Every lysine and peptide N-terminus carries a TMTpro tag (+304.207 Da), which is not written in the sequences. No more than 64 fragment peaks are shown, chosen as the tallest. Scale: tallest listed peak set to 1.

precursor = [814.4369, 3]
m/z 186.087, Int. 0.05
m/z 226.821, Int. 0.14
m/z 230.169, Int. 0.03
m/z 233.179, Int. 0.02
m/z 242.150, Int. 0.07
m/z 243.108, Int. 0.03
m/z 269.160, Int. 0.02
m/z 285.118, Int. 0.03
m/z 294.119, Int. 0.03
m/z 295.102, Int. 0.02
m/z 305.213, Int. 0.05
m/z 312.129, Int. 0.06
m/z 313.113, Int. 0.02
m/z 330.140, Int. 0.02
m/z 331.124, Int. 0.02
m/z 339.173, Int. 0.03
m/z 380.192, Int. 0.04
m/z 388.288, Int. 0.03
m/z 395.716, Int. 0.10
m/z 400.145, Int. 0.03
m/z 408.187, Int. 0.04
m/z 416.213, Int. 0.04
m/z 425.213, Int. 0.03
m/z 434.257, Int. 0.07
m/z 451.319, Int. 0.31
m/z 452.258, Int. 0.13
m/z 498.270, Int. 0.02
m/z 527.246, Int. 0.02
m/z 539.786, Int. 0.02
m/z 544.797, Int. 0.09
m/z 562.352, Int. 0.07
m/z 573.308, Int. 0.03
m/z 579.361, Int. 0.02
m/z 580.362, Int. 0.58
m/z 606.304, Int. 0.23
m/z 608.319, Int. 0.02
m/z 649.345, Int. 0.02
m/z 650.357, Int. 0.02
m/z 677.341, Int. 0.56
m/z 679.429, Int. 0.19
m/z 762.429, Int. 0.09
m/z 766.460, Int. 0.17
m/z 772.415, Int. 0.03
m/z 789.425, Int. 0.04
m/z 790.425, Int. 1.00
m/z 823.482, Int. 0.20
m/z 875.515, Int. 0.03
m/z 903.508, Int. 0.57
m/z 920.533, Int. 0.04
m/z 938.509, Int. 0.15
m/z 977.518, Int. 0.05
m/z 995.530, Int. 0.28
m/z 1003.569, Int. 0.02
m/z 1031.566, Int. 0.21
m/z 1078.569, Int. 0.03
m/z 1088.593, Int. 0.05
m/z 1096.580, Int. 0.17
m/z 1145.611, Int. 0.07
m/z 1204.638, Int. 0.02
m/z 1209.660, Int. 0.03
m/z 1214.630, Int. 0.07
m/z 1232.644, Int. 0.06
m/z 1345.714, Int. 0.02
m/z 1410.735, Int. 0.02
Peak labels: internal QG = 186.087 | internal LQ = 242.150 | internal QGG = 243.108 | whole tag = 305.213 | internal QGGS = 330.140 | internal TGN(+0.98)G = 331.124 | b1 = 434.257 | y1 = 451.319 | y7 2+ = 498.270 | y8-H2O 2+ = 539.786 | y2-H2O = 562.352 | y2 = 580.362 | b3 = 606.304 | a4 = 649.345 | b4 = 677.341 | y3 = 679.429 | a5 = 762.429 | y4 = 766.460 | b5-H2O = 772.415 | b5 = 790.425 | y5 = 823.482 | a6 = 875.515 | b6 = 903.508 | y6 = 938.509 | y7-H2O = 977.518 | y7 = 995.530 | a7 = 1003.569 | b7 = 1031.566 | y8-H2O = 1078.569 | b8 = 1088.593 | y8 = 1096.580 | b9 = 1145.611 | y9 = 1209.660 | b10-H2O = 1214.630 | b10 = 1232.644 | b11 = 1345.714 | y12 = 1410.735
Candidate peptides:
1. EGDALLQGGSLTGN(+0.98)GSVEK (confidence 99%)
Mods: deamidation on N14 | Error: -2.2 ppm | Share of listed intensity explained: 83% | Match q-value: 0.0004 | Observed mass: 2440.289 Da | Order taken from the database: G2-D3

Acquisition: Protease for the digest: trypsin. Data acquired on Orbitrap Fusion Lumos.